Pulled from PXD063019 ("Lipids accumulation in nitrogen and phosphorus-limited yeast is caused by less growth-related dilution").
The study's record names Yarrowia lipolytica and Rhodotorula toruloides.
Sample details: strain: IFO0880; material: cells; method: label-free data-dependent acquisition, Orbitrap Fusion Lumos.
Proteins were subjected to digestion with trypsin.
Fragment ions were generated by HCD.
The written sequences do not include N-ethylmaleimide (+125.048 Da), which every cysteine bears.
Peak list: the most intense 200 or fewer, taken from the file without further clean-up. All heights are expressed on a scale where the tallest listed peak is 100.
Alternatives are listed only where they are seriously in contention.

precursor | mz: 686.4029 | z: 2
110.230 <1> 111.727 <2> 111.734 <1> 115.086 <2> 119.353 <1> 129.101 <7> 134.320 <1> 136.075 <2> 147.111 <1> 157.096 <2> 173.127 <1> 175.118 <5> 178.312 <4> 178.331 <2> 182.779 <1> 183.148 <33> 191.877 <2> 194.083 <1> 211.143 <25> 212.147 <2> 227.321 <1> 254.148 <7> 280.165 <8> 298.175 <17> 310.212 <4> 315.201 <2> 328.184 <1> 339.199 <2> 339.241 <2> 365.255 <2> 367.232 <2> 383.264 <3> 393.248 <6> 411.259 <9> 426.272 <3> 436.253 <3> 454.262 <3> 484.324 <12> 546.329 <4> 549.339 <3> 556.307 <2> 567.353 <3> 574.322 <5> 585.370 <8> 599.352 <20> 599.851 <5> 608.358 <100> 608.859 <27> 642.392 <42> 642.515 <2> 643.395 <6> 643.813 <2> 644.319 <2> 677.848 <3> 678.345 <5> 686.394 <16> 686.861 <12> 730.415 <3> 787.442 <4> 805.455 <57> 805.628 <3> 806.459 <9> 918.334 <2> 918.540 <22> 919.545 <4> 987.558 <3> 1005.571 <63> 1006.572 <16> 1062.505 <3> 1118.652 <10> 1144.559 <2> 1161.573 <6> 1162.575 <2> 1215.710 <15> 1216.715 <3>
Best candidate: GVPLSLYGTPVLR
Probability correct: 99%
Modified residues: none
Calculated mass: 1370.7922 Da
Explained intensity: 85%
Backbone bonds with an ion: 9 of 12
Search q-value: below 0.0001
Precursor neutral mass: 1370.791 Da
Order not shown by the fragments: G1-V2, P10-L12
Peak identities:
175.118	y1
484.324	y4
585.370	y5
642.392	y6
805.455	y7
918.540	y8
1005.571	y9
1118.652	y10
1215.710	y11
608.358	y11++
157.096	b2
254.148	b3
367.232	b4
454.262	b5
567.353	b6
730.415	b7
787.442	b8
987.558	y9-H2O
599.352	y11-H2O++
436.253	b5-H2O
549.339	b6-H2O
129.101	a2
339.241	a4
426.272	a5
183.148	int(PL-CO)
211.143	int(PL)
280.165	int(PLS-H2O)
298.175	int(PLS)
310.212	int(VPL)
411.259	int(PLSL)
574.322	int(PLSLY)
136.075	immonium Y
212.147	int(PL) M+1
599.851	y11-H2O++ M+1
608.859	y11++ M+1
643.395	y6 M+1
806.459	y7 M+1
919.545	y8 M+1
1006.572	y9 M+1
1216.715	y11 M+1